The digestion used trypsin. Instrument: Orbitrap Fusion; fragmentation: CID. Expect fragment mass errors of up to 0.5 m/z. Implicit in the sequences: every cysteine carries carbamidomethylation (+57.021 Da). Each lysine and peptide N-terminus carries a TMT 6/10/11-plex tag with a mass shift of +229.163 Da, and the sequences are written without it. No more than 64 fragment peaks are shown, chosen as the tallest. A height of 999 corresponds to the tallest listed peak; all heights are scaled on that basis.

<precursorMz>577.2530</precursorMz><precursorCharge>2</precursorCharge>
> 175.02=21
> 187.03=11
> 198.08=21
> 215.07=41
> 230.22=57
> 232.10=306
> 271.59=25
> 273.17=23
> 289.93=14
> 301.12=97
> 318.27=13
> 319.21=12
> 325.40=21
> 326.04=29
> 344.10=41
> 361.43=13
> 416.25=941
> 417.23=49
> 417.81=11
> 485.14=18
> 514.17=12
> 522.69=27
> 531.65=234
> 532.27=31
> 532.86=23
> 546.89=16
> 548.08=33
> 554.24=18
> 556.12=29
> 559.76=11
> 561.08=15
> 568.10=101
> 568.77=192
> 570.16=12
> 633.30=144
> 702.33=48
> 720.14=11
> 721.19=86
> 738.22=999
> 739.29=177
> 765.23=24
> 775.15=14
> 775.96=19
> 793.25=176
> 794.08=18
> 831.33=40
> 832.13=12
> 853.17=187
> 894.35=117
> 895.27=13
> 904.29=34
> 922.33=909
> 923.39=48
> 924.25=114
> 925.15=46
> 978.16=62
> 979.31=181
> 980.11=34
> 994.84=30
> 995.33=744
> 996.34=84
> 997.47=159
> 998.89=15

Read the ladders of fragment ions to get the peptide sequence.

The precursor at m/z 577.2530, charge 2+, has a neutral mass of 1152.491 Da.

y ladder from the C-terminus, baseline water + proton = 19.018:
y1 175.02: +156.00 = R
y2 232.10: +57.08 = G
y 738.22: +506.12 = a gap that this step does not resolve
y 853.17: +114.95 = D
Remaining mass between the last y ion and MH+: 300.33 = A with the terminal +229.16

Beginning at a proton (1.007), read the b ions from the N-terminus:
b1 301.12: +300.11 = A with the terminal +229.16
b2 416.25: +115.13 = D
b4 633.30: +217.05 = a mass that would fit C(+57.02) + G
b5 793.25: +159.95 = C(+57.02)
b6 922.33: +129.08 = E
b7 979.31: +56.98 = G
MH+ minus water minus the last b ion: 156.18 = R

Reading, N- to C-terminus: AD<gap 217.05>CEGR (unresolved stretches are given as masses).

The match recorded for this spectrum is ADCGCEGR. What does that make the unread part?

217.05: C[Carbamidomethyl]G, 217.052 by calculation
The peptide's calculated mass is 1152.485 Da.

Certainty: near certain, 99%
Annotation: 175.02 = y1, 215.07 = y2-NH3, 232.10 = y2, 273.17 = a1, 301.12 = b1, 344.10 = y3-NH3, 416.25 = b2, 417.23 = b2 isotope, 548.08 = a3, 568.10 = precursor-H2O++, 633.30 = b4, 721.19 = y6-NH3, 738.22 = y6, 739.29 = y6 isotope, 765.23 = a5, 793.25 = b5, 794.08 = b5 isotope, 853.17 = y7, 894.35 = a6, 904.29 = b6-H2O, 922.33 = b6, 923.39 = b6 isotope, 979.31 = b7